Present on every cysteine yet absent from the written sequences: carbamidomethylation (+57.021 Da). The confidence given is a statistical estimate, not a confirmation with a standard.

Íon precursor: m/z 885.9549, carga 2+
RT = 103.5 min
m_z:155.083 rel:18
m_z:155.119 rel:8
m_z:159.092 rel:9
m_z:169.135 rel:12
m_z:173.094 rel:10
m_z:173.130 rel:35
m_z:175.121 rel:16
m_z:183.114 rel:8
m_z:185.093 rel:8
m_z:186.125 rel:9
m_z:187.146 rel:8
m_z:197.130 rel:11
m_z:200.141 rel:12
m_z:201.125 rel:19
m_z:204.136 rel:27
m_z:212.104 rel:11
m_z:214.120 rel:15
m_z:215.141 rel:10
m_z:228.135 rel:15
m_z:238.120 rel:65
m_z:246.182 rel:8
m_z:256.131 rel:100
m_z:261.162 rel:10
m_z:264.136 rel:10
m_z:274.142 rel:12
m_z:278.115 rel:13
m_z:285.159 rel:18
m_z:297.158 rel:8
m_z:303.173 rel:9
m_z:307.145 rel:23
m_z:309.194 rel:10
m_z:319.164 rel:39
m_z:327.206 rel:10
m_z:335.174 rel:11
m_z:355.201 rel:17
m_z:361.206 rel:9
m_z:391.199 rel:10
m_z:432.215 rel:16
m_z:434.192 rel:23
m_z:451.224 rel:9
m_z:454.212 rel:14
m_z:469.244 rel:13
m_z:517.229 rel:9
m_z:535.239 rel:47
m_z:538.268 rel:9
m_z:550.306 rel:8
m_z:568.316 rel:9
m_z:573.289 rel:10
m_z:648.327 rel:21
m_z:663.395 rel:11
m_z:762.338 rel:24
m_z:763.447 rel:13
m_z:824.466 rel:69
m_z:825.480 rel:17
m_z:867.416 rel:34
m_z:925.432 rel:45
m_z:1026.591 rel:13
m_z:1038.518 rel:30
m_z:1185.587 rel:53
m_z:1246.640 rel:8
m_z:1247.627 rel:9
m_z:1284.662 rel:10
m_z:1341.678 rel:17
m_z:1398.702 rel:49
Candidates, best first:
1. ATTVGGVFLYNITDN[+0.9840]GK, 0.99
PTMs: deamidation on N15
Monoisotopic mass: 1769.8836 Da
Intensity explained: 61%
Bonds covered: 13 of 16
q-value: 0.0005
Observed mass: 1769.895 Da
Peak identities: 155.083 [b2-H2O], 173.094 [b2], 173.130 [internal-TV-CO], 183.114 [internal-TV-H2O], 186.125 [y2-H2O], 187.146 [internal-IT-CO], 197.130 [internal-IT-H2O], 200.141 [internal-NI-CO], 201.125 [internal-TV], 204.136 [y2], 214.120 [internal-VGG], 215.141 [internal-IT], 228.135 [internal-NI], 256.131 [b3-H2O], 261.162 [internal-FL], 274.142 [b3], 278.115 [internal-YN], 319.164 [y3], 355.201 [b4-H2O], 391.199 [internal-LYN], 434.192 [y4], 454.212 [y8-H2O++], 469.244 [b6-H2O], 517.229 [y5-H2O], 535.239 [y5], 538.268 [internal-FLYN], 568.316 [b7-H2O], 648.327 [y6], 925.432 [y8], 1038.518 [y9], 1185.587 [y10], 1284.662 [y11], 1341.678 [y12], 1398.702 [y13]

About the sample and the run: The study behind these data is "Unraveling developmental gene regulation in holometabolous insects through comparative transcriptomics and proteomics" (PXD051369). Sample origin: Bombyx mori. Sample conditions: material: whole animal; time: egg, freshly laid (white); stage: egg. The digestion used trypsin. How were the spectra acquired? On Orbitrap Exploris 480, using HCD.